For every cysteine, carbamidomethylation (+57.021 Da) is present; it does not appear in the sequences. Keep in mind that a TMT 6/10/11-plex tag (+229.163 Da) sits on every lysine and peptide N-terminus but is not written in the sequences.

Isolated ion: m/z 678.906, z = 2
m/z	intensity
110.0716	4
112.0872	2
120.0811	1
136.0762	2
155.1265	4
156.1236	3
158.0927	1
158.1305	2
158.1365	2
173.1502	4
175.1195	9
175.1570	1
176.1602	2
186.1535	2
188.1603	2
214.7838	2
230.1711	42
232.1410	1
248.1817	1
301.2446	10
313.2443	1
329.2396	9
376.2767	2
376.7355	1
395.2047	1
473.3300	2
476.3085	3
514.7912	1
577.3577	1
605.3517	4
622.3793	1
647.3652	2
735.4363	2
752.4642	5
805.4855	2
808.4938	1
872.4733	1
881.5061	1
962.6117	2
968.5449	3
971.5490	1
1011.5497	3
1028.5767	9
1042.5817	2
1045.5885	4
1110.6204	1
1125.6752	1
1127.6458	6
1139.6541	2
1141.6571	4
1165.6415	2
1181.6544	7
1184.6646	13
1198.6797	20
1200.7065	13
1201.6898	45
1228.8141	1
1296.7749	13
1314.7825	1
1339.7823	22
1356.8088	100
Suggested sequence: VFEKYGR - almost certain, 99%
Modifications: only the fixed ones; Molecular formula: C58[13C]8H103N13[15N]2O15; Monoisotopic mass: 1355.7967 Da; Bonds covered: 6 of 6; Precursor neutral mass: 1355.797 Da; Order not shown by the fragments: none
Peak labels: 175.1195 (y1), 232.1410 (y2), 395.2047 (y3), 752.4642 (y4), 376.7355 (y4^2+), 881.5061 (y5), 1028.5767 (y6), 514.7912 (y6^2+), 329.2396 (b1), 476.3085 (b2), 605.3517 (b3), 962.6117 (b4), 1125.6752 (b5), 158.0927 (y1-17), 735.4363 (y4-17), 1011.5497 (y6-17), 301.2446 (a1), 577.3577 (a3), 1356.8088 (p), 112.0872 (immonium R-17), 120.0811 (immonium F), 136.0762 (immonium Y), 230.1711 (tag ion)

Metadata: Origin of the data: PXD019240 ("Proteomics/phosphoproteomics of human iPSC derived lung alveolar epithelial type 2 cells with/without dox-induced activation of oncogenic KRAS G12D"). Organism of origin: Homo sapiens. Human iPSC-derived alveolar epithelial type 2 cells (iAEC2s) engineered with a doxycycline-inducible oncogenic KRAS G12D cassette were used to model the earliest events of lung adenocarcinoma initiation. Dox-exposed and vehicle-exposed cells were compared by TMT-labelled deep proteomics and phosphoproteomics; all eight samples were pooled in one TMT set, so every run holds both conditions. Recorded for this sample: strain: iPSC line with NKX2-1 GFP and SFTPC tdTomato reporters; material: iPSC-derived alveolar epithelial type 2 cells; genotype: doxycycline-inducible KRAS G12D in AAVS1; extract: whole proteome; tmt mix: doxycycline vs vehicle. Digestion of the proteins employed trypsin. Tandem mass spectra were obtained on Q Exactive HF-X. Fragment m/z values are singly charged equivalents where a charge could be assigned, and as recorded otherwise.